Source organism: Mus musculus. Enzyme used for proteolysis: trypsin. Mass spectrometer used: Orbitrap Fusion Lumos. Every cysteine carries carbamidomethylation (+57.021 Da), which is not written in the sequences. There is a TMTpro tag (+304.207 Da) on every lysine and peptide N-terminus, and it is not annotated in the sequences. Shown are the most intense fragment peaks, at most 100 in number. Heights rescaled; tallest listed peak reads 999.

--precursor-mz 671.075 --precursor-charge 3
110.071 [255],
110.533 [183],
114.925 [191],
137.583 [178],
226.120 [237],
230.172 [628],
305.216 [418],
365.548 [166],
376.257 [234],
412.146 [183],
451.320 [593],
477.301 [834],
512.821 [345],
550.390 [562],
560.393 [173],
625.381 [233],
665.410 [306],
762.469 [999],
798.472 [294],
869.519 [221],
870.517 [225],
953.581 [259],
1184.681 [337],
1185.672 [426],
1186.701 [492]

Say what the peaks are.
451.32 [y1 +K], 550.39 [y2 +V], 665.41 [y3 +D], 762.47 [y4 +P], 953.58 [b3 +KTD], 477.30 [b3++], 512.82 [b4++ +A], 625.38 [b6++ +PQ], 226.12 [internal PQ], 305.22 [cleaved tag]

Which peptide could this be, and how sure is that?
1. KTDAPQPDVK 0.99

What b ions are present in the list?
b3, b4 and b6.

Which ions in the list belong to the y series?
y1, y2, y3 and y4.

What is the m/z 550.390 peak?
m/z 550.390: y2, the last 2 residues (VK), charge 1+.